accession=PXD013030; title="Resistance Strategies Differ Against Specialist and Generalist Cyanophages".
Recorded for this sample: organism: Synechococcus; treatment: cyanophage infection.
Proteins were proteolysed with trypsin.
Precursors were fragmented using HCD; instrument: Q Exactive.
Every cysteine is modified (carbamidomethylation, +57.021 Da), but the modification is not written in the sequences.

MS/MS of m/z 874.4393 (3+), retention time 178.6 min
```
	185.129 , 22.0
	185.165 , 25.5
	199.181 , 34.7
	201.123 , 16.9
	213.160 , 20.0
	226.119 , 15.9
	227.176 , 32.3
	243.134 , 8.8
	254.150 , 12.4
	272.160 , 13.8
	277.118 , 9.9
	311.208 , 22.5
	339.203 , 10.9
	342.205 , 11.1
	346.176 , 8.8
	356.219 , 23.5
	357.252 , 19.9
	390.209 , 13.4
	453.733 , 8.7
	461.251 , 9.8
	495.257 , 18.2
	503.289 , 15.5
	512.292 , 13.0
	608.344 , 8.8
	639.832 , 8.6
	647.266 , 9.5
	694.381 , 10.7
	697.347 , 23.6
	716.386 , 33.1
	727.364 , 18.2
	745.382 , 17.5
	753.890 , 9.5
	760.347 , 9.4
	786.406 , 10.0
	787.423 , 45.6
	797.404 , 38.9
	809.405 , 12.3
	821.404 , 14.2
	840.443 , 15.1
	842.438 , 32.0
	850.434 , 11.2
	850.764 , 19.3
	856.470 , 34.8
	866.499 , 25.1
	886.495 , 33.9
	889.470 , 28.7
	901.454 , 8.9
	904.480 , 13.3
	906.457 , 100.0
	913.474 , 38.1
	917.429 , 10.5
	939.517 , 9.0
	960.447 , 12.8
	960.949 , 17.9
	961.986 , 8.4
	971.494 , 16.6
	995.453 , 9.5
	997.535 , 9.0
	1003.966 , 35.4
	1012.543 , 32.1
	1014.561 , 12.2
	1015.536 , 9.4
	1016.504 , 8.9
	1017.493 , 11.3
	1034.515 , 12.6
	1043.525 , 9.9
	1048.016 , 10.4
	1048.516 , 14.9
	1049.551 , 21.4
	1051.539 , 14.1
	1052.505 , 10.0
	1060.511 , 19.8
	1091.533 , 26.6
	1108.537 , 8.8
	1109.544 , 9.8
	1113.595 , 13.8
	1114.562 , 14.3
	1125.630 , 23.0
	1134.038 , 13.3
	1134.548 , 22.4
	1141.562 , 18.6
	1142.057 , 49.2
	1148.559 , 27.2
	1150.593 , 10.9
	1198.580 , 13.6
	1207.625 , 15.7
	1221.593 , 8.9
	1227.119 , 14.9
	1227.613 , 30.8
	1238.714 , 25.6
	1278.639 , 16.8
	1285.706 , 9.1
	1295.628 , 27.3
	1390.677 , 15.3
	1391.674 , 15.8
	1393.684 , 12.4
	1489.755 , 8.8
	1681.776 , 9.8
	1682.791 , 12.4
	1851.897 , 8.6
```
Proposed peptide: VIEAGAN(+0.98)AIVSGSGVFNQPDYAEAIK (confidence 0.85)
Modified residues: deamidation on N7
Theoretical neutral mass: 2620.3021 Da
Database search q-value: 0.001
Precursor neutral mass: 2620.296 Da
Fragment matches: 185.165 is a2, 213.160 is b2, 342.205 is b3, 453.733 is y8++, 694.381 is y6, 727.364 is b8, 809.405 is y7, 840.443 is b9, 906.457 is y8, 939.517 is b10, 1016.504 is y9-H2O, 1017.493 is y9-NH3, 1034.515 is y9, 1148.559 is y10, 1227.613 is b14, 1295.628 is y11, 1682.791 is y16